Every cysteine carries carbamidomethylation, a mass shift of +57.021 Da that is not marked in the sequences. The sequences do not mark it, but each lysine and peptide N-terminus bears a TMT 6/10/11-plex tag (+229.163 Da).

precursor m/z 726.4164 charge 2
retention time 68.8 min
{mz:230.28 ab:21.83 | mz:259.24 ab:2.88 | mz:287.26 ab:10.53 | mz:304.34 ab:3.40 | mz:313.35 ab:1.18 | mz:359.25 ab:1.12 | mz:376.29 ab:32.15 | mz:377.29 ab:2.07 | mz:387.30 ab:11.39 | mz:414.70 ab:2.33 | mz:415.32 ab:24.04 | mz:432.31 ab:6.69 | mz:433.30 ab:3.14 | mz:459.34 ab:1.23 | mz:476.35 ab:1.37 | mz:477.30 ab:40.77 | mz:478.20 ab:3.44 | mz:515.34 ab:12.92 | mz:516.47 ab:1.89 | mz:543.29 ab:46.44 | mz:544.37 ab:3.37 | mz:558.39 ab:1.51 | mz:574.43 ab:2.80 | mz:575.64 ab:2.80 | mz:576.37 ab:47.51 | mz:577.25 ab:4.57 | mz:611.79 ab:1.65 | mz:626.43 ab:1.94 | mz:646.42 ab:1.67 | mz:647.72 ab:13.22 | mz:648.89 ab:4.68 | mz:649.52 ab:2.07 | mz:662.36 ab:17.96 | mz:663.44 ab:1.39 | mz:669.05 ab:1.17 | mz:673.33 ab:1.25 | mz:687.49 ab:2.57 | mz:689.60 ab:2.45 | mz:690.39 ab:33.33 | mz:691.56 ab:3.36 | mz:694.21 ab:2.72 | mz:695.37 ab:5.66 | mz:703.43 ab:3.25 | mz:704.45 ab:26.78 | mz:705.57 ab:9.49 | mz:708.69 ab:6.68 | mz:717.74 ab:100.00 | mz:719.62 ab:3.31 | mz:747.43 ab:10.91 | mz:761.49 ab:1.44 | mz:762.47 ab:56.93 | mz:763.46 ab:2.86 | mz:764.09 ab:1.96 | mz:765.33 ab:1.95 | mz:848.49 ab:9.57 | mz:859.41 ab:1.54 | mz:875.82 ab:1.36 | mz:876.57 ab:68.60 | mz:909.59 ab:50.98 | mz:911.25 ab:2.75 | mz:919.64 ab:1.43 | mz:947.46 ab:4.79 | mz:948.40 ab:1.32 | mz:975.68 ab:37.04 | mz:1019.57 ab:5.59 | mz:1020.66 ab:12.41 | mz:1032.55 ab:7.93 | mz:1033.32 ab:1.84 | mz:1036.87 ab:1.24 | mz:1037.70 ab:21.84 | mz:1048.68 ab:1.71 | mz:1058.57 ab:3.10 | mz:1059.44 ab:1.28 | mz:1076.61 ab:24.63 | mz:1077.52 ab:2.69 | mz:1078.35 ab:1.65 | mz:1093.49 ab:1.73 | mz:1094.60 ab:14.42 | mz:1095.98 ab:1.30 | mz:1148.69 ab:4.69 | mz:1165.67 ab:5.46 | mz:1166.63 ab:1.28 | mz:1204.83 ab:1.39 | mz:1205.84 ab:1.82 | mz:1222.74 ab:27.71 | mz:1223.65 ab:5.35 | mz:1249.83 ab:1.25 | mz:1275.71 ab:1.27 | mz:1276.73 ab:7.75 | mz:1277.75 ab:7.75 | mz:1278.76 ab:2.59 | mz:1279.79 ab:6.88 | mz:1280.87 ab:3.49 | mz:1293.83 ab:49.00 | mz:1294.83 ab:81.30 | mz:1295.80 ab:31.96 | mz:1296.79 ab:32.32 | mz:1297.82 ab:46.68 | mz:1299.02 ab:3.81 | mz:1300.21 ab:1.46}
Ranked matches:
* GQQFGEVTK (prob. 99%)
Backbone bonds with an ion: 8 of 8 | Protein: Cathepsin D (PAPYR_3404, A0ABQ8US88) | Residues: 1443-1451 | Stretches of unproven order: none
Fragment assignments: 259.24 is a1, 287.26 is b1, 376.29 is y1, 377.29 is y1 M+1, 387.30 is a2, 415.32 is b2, 477.30 is y2, 478.20 is y2 M+1, 515.34 is a3, 543.29 is b3, 544.37 is b3 M+1, 576.37 is y3, 577.25 is y3 M+1, 662.36 is a4, 687.49 is y4-18, 690.39 is b4, 691.56 is b4 M+1, 717.74 is precursor-18(2+), 747.43 is b5, 762.47 is y5, 763.46 is y5 M+1, 848.49 is a6, 876.57 is b6, 909.59 is y6, 975.68 is b7, 1019.57 is y7-18, 1020.66 is y7-17, 1037.70 is y7, 1058.57 is b8-18, 1059.44 is b8-18 M+1, 1076.61 is b8, 1077.52 is b8 M+1, 1148.69 is y8-17, 1165.67 is y8, 1166.63 is y8 M+1

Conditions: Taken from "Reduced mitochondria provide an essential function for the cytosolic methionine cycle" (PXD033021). The sample was sourced from Paratrimastix pyriformis. Experimental condition: material: cells; tmt channels: differential centrifugation subcellular fractions (LOPIT). Proteins were digested with trypsin. Recorded with CID fragmentation (instrument: Orbitrap Fusion). Fragment m/z values are accurate only to about 0.5.